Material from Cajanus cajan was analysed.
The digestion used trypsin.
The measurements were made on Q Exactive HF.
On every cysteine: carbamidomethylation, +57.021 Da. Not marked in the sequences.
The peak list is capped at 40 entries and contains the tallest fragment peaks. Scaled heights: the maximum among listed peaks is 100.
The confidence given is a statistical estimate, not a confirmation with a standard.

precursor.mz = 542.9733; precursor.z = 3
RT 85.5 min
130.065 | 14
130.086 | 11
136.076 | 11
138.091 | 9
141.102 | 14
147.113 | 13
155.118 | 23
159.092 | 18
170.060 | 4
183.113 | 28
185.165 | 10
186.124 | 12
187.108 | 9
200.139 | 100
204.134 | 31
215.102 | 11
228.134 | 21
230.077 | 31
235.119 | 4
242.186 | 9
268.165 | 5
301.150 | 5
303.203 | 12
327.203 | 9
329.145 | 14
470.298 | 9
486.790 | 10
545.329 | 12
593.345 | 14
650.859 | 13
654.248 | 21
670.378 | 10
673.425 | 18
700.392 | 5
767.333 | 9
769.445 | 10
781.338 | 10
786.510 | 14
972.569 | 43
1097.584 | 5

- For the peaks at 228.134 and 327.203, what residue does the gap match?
  A residue mass of 99.068, that of valine (V), matches the observed gap of 99.069.

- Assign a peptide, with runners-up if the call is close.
  NLVDGGVGEIKELVGK 0.99

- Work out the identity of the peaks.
  200.139 a_2, 972.569 y_9, 204.134 y_2, 230.077 internal DGG, 228.134 b_2, 673.425 y_6, 593.345 y_12(2+), 786.510 y_7, 329.145 internal VDGG, 650.859 y_13(2+), 147.113 y_1, 186.124 y_2-18, 303.203 y_3, 545.329 y_5, 130.086 y_1-17, 215.102 internal VD, 486.790 y_9(2+), 470.298 internal KELV, 327.203 b_3, 242.186 internal IK, 187.108 y_2-17, 700.392 y_14(2+)

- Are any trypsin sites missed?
  1 missed: after K11.

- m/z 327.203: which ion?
  The peak at m/z 327.203 is the ion b_3, which here means the first 3 residues (NLV), charge 1+.

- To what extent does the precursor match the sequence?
  Error in ppm: -0.5 (calculated m/z 542.9736).